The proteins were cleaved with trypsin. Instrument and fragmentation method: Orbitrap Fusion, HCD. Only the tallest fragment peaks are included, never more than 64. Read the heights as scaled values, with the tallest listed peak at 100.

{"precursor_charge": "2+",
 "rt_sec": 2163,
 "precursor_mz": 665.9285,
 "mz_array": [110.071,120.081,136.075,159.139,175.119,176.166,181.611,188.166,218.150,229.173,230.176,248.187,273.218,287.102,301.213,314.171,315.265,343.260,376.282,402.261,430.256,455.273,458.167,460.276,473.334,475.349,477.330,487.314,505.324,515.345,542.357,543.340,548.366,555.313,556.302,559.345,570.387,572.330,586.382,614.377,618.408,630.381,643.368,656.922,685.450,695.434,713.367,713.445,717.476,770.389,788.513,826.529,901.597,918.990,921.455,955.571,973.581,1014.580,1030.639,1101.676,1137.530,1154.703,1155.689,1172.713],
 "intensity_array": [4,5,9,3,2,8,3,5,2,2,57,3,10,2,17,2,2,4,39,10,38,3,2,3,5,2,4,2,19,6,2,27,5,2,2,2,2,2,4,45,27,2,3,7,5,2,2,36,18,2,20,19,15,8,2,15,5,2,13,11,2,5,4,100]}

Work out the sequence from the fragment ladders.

At charge 2+, a precursor m/z of 665.9285 gives a neutral mass of 1329.842 Da.

From a start of water plus a proton (19.018), the y ions read from the C-terminal end:
y1 376.282: +357.264 = K(+229.16)
y2 505.324: +129.042 = E
y3 618.408: +113.084 = L/I
y4 717.476: +99.068 = V
y5 788.513: +71.037 = A
y6 901.597: +113.084 = L/I
y7 1030.639: +129.042 = E
From the last y ion to the intact peptide (MH+): 300.21 = A with the terminal +229.16

The b ions, taken from the N-terminus, build up from a proton (1.007):
b1 301.213: +300.206 = A with the terminal +229.16
b2 430.256: +129.043 = E
b3 543.340: +113.084 = L/I
b4 614.377: +71.037 = A
b5 713.445: +99.068 = V
b6 826.529: +113.084 = L/I
b7 955.571: +129.042 = E
Subtracting water and the last b ion from MH+: 357.27 = K(+229.16)

The spectrum matches [TMT6plex]-AELAVLEK[TMT6plex], whose calculated mass is 1329.827 Da. The steps do not tell L from I, so the letters chosen there are not shown by the ladders.

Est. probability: 99%
Assigned peaks: 273.218 is a(1)+ | 301.213 is b(1)+ | 376.282 is y(1)+ | 402.261 is a(2)+ | 430.256 is b(2)+ | 487.314 is y(2)-H2O+ | 505.324 is y(2)+ | 515.345 is a(3)+ | 543.340 is b(3)+ | 586.382 is a(4)+ | 614.377 is b(4)+ | 618.408 is y(3)+ | 656.922 is precursor-H2O++ | 685.450 is a(5)+ | 695.434 is b(5)-H2O+ | 713.445 is b(5)+ | 717.476 is y(4)+ | 788.513 is y(5)+ | 826.529 is b(6)+ | 901.597 is y(6)+ | 955.571 is b(7)+ | 1030.639 is y(7)+